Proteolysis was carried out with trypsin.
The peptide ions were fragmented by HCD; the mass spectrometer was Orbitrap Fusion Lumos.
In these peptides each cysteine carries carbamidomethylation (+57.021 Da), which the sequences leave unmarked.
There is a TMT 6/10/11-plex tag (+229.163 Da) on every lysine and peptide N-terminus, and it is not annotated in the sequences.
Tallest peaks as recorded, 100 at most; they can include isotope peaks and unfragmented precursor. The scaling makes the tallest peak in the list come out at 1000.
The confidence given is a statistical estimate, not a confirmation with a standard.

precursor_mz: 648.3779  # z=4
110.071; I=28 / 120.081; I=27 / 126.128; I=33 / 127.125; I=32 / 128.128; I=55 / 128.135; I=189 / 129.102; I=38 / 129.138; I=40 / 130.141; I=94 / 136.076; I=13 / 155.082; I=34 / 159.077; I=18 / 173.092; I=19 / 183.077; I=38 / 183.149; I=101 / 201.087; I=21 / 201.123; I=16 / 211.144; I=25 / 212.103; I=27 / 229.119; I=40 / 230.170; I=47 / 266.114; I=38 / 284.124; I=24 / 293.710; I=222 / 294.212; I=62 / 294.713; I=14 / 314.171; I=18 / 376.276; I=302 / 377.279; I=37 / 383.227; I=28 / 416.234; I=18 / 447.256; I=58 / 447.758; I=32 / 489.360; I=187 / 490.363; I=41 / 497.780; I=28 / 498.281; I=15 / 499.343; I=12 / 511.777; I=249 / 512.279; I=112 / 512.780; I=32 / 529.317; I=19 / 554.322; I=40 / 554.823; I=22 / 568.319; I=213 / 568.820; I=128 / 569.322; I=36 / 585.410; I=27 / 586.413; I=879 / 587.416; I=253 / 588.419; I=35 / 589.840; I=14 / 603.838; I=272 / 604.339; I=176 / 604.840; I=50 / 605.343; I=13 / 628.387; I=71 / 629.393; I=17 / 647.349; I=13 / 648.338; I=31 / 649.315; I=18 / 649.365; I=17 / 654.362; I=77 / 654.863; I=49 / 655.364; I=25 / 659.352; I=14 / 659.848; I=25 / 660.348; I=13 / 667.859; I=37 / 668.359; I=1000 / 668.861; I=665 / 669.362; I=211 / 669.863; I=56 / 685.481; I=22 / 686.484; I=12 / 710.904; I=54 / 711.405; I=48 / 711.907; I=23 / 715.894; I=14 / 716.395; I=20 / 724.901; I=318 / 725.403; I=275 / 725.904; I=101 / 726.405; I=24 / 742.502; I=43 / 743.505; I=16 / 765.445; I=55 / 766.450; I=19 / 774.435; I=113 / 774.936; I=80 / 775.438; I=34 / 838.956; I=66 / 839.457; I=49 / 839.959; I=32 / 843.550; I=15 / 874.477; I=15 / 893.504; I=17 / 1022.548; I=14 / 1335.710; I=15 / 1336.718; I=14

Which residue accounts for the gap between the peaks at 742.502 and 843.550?
The peaks are 101.048 apart, matching threonine (T) with residue mass 101.048.

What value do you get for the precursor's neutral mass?
2589.482 Da; that is (m/z − 1.00728) times 4.

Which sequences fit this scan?
ADLVHQELAEIVEATGVPIK
Probability correct: 0.99

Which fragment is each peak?
376.276 → y1
489.360 → y2
586.413 → y3
293.710 → y3++
685.481 → y4
742.502 → y5
843.550 → y6
416.234 → b2
529.317 → b3
628.387 → b4
765.445 → b5
383.227 → b5++
893.504 → b6
447.256 → b6++
1022.548 → b7
511.777 → b7++
568.319 → b8++
603.838 → b9++
1335.710 → b10
668.359 → b10++
724.901 → b11++
774.435 → b12++
838.956 → b13++
874.477 → b14++
659.352 → b10-H2O++
659.848 → b10-NH3++
715.894 → b11-H2O++
155.082 → AT-H2O internal
159.077 → TG internal
173.092 → AT internal
183.077 → AE-H2O internal
183.149 → PI-CO internal
201.087 → AE internal
201.123 → DL-CO internal
211.144 → PI internal
229.119 → DL internal
314.171 → ELA internal
110.071 → imm(H)
230.170 → intact tag
126.128 → reporter
127.125 → reporter
128.128 → reporter
128.135 → reporter
129.138 → reporter
130.141 → reporter
294.212 → y3++ isotope
294.713 → y3++ 2nd isotope
377.279 → y1 isotope
447.758 → b6++ isotope
490.363 → y2 isotope
512.279 → b7++ isotope
512.780 → b7++ 2nd isotope
568.820 → b8++ isotope
569.322 → b8++ 2nd isotope
587.416 → y3 isotope
588.419 → y3 2nd isotope
604.339 → b9++ isotope
604.840 → b9++ 2nd isotope
605.343 → b9++ 3rd isotope
629.393 → b4 isotope
660.348 → b10-NH3++ isotope
668.861 → b10++ isotope
669.362 → b10++ 2nd isotope
669.863 → b10++ 3rd isotope
686.484 → y4 isotope
716.395 → b11-H2O++ isotope
725.403 → b11++ isotope
725.904 → b11++ 2nd isotope
726.405 → b11++ 3rd isotope
743.505 → y5 isotope
766.450 → b5 isotope
774.936 → b12++ isotope
775.438 → b12++ 2nd isotope
839.457 → b13++ isotope
839.959 → b13++ 2nd isotope
1336.718 → b10 isotope